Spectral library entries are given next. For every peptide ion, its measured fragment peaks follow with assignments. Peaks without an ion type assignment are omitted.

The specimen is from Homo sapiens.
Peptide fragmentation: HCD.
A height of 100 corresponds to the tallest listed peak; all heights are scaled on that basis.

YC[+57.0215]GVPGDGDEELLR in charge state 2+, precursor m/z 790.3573
133.0429 2 imm(C(cam))
136.0754 21 imm(Y)
155.0815 1 internal PG
175.1185 5 y1
218.0589 4 internal C[+57.0215]G
296.1055 6 a2
317.1273 9 internal C[+57.0215]GV
324.1004 34 b2
381.1218 50 b3
401.2862 3 y3
442.1571 2 internal PGDGD
452.1956 20 a4
480.1898 5 b4
530.3297 2 y4
550.7626 11 y10 2+
659.3698 9 y5
831.4192 14 y7
946.4498 3 y8
1003.4684 5 y9
1082.5111 3 y10-H2O
1083.4974 2 y10-NH3
1100.5197 100 y10
1256.6096 10 y12
Certainty: 0.99

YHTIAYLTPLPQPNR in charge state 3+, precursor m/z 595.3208
136.0757 9 imm(Y)
175.1187 4 y1
183.1491 18 internal PL-CO
211.1440 9 internal PL
226.1186 7 internal PQ
301.1292 12 b2
306.1660 21 y5 2+
369.1869 7 y3-NH3
386.2141 20 y3
402.1770 6 b3
411.2336 4 y7 2+
497.2489 5 b4-H2O
586.2976 13 b5
611.3253 100 y5
721.3663 5 a6
724.4082 6 y6
731.3495 8 b6-H2O
749.3606 25 b6
821.4614 64 y7
844.4372 6 b7-H2O
862.4449 11 b7
922.5079 6 y8
945.4808 12 b8-H2O
963.4909 6 b8
Certainty: 0.99

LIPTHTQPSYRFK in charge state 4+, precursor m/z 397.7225
101.0711 18 imm(Q)
110.0714 66 imm(H)
120.0806 9 imm(F)
129.1021 11 y1-H2O
136.0755 10 imm(Y)
199.1802 100 a2
221.1030 12 internal TH-H2O
227.1749 12 b2
239.1128 38 internal TH
318.1554 7 internal PTH-H2O
336.1656 7 internal PTH
454.2416 6 y7-H2O 2+
454.7363 7 y7-NH3 2+
565.2753 7 internal PTHTQ
573.2925 8 y9-H2O 2+
582.3019 6 y9 2+
613.3447 22 y4
700.3768 31 y5
779.4167 7 y6-H2O
780.4042 11 y6-NH3
797.4291 72 y6
908.4633 9 y7-NH3
925.4877 8 y7
1026.5360 13 y8
Certainty: 0.99

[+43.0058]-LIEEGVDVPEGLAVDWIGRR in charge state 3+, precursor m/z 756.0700
129.1016 84 a1
157.0967 61 b1
159.0905 40 imm(W)
175.1181 18 y1
215.1384 12 internal IE-CO
243.1319 34 internal IE
259.0890 10 internal EE
270.1786 49 b2
372.1721 10 internal IEE
399.2213 17 b3
571.8228 14 y10 2+
684.8687 61 y12 2+
687.3991 37 y5
734.4014 100 y13 2+
791.9085 54 y14 2+
841.4496 15 y15 2+
869.9673 90 y16 2+
925.4718 13 y17-H2O 2+
934.4813 44 y17 2+
990.0018 13 y18-H2O 2+
990.4847 14 y18-NH3 2+
998.9988 50 y18 2+
Certainty: 0.90